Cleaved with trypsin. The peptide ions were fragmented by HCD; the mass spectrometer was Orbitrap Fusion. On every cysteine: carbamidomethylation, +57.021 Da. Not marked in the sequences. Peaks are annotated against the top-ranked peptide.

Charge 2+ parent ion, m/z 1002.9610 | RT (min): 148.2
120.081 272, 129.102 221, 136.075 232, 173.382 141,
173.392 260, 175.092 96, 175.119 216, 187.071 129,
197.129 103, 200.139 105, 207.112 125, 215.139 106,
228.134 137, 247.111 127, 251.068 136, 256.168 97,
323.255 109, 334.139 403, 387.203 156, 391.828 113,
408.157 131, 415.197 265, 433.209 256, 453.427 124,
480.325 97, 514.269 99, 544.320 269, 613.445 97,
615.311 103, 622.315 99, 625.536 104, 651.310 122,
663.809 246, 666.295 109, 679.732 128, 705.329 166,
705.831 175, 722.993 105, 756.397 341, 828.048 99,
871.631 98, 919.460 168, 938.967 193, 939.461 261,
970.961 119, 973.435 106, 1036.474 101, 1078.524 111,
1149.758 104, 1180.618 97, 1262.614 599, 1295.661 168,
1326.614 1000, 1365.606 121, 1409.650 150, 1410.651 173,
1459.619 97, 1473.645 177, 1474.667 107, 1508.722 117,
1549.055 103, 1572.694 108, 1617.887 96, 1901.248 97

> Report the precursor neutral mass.
First m/z − 1.00728, then × 2: 2003.907 Da.

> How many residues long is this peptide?
17 residues long.

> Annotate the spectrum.
m/z 120.081: immonium F
m/z 136.075: immonium Y
m/z 175.119: y1
m/z 187.071: b2
m/z 334.139: b3
m/z 408.157: internal-M[+15.9949]PY
m/z 415.197: b4-18
m/z 433.209: b4
m/z 514.269: b5-18
m/z 544.320: y5
m/z 615.311: b6-64
m/z 663.809: y11^2
m/z 756.397: y7
m/z 919.460: y8
m/z 970.961: prec-64^2
m/z 1262.614: y11-64
m/z 1326.614: y11
m/z 1409.650: y12-64
m/z 1410.651: y12-64 isotope
m/z 1473.645: y12
m/z 1508.722: y13-64

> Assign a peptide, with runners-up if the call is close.
#1 EGFVVM[+15.9949]PYM[+15.9949]YPDLNAAR: very strong, 99%

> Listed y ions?
y1, y5, y7, y8, y11 and y12.

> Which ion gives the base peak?
The peak at m/z 1326.614 is the ion y11, which here means the last 11 residues (PYMYPDLNAAR), charge 1+.

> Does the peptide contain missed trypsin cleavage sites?
Zero missed sites.